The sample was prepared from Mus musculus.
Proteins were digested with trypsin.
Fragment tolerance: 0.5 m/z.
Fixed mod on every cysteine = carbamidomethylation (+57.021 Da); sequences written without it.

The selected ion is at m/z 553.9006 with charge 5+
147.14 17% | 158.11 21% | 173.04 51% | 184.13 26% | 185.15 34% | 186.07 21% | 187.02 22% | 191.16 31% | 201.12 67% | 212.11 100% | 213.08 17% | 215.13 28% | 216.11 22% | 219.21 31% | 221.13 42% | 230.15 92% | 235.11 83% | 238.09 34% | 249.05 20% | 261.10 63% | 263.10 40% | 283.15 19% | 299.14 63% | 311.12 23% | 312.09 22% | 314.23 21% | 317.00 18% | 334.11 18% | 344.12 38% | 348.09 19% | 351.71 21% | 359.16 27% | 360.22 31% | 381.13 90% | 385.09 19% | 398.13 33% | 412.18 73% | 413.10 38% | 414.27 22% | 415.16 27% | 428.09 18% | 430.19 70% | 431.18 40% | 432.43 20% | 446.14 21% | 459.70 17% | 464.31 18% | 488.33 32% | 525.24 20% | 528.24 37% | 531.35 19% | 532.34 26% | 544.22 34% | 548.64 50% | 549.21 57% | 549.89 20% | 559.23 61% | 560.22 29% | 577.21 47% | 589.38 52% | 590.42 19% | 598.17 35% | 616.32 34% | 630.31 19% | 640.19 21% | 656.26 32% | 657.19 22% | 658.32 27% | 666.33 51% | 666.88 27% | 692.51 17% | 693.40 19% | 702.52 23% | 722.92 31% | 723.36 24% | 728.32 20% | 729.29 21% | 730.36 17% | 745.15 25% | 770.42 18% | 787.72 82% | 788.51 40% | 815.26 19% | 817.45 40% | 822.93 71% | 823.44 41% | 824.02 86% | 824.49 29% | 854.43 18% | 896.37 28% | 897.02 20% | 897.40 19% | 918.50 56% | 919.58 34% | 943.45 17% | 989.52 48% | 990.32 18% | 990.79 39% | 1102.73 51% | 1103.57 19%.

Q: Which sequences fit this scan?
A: LSQTFPNADFAEITKLATDLTKVNK
Reliability: firm

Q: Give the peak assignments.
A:
* 147.14 = y1
* 173.04 = a2
* 201.12 = b2
* 261.10 = y2
* 311.12 = b3-H2O
* 351.71 = y6²⁺
* 360.22 = y3
* 412.18 = b4-H2O
* 430.19 = b4
* 459.70 = y8²⁺
* 488.33 = y4
* 559.23 = b5-H2O
* 577.21 = b5
* 589.38 = y5
* 590.42 = y5 M+1
* 598.17 = y16³⁺
* 666.33 = y12²⁺
* 702.52 = y6
* 722.92 = y13²⁺
* 787.72 = y14²⁺
* 817.45 = y7
* 822.93 = y15²⁺
* 918.50 = y8
* 919.58 = y8 M+1
* 989.52 = y9
* 1102.73 = y10
* 1103.57 = y10 M+1

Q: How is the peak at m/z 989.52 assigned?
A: The ion y9 accounts for m/z 989.52: the last 9 residues (ATDLTKVNK), charge 1+.